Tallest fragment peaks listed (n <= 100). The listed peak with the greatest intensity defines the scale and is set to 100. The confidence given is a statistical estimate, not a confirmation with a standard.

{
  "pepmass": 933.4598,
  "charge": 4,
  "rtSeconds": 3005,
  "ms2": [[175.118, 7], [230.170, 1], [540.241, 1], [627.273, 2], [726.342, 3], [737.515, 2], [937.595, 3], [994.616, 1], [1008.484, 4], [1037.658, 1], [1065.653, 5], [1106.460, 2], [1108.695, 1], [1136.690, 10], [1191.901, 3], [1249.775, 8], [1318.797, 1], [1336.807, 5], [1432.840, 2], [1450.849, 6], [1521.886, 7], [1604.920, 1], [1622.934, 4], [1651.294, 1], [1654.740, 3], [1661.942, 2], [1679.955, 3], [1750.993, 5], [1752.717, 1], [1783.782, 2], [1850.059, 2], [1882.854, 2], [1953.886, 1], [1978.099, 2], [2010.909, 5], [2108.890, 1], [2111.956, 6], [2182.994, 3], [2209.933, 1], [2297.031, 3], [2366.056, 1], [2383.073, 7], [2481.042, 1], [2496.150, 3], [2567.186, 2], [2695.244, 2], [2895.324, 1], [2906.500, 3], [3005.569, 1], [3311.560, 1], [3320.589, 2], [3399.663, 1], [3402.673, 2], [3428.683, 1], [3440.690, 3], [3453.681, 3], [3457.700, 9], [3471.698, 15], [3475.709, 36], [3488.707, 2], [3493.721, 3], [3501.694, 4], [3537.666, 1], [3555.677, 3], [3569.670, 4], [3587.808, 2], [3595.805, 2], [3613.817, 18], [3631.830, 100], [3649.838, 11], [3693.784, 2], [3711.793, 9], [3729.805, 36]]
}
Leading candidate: (+304.21)-K(+304.21)AEGAALSNATGAVESTSQAGDRGS(+79.97)VSSYDR
How sure: possible, 50%
Alternatives: nothing close
Observed mass: 3729.810 Da
Marked peaks: 175.118 (y1); 540.241 (y4); 627.273 (y5); 726.342 (y6); 737.515 (b1); 937.595 (b3); 994.616 (b4); 1008.484 (y9-H3PO4); 1037.658 (a5); 1065.653 (b5); 1106.460 (y9); 1108.695 (a6); 1136.690 (b6); 1249.775 (b7); 1318.797 (b8-H2O); 1336.807 (b8); 1432.840 (b9-H2O); 1450.849 (b9); 1521.886 (b10); 1604.920 (b11-H2O); 1622.934 (b11); 1654.740 (y16-H3PO4); 1661.942 (b12-H2O); 1679.955 (b12); 1750.993 (b13); 1752.717 (y16); 1783.782 (y17-H3PO4); 1850.059 (b14); 1882.854 (y18-H3PO4); 1953.886 (y19-H3PO4); 2010.909 (y20-H3PO4); 2108.890 (y20); 2111.956 (y21-H3PO4); 2182.994 (y22-H3PO4); 2209.933 (y21); 2297.031 (y23-H3PO4)

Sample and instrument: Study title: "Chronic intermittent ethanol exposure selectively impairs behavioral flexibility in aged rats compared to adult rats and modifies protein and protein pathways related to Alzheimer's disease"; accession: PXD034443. Organism of origin: Rattus norvegicus. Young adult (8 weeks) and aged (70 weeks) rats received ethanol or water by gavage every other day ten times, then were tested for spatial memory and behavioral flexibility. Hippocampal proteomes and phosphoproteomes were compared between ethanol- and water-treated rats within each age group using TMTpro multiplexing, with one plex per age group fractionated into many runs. Sample details: material: hippocampus; time: young adult (8 weeks old at start); tmt mix: ethanol gavage and water gavage rats; fraction: 20. Digestion of the proteins employed trypsin. The spectra were recorded on Q Exactive HF.